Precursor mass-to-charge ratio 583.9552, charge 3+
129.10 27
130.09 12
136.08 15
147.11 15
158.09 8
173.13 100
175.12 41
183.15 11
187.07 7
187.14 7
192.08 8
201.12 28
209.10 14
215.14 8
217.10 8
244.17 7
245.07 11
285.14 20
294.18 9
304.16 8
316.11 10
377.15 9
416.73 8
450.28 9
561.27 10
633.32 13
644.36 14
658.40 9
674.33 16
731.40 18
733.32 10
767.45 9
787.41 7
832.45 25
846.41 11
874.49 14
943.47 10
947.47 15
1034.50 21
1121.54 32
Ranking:
1. SLEDALSSDTSGHFKR, 99%
Calculated mass: 1748.8329 Da | Error: +6.2 ppm | Intensity explained: 58% | Backbone bonds with an ion: 9 of 15 | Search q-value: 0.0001 | Neutral mass: 1748.844 Da
Matched peaks:
173.13	a2
175.12	y1
1121.54	y10
201.12	b2
832.45	y7
1034.50	y9
285.14	int HF
731.40	y6
947.47	y8
644.36	y5
561.27	y10++
316.11	int EDA
450.28	y3
416.73	y7++
158.09	y1-NH3
187.07	int DA

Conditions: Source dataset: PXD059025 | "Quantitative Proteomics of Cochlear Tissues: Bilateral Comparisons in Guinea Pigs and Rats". Species listed for the study: Rattus norvegicus and Cavia porcellus. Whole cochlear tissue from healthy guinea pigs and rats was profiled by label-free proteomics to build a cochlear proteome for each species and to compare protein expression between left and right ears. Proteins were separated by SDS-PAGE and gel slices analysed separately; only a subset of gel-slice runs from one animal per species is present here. Sample details: run type: fraction series; material: cochlea (whole tissue); health: healthy; extract: SDS-PAGE in-gel trypsin digest; fraction: gel slice 4. The proteins underwent trypsin digestion. Which instrument and fragmentation? Q Exactive and HCD.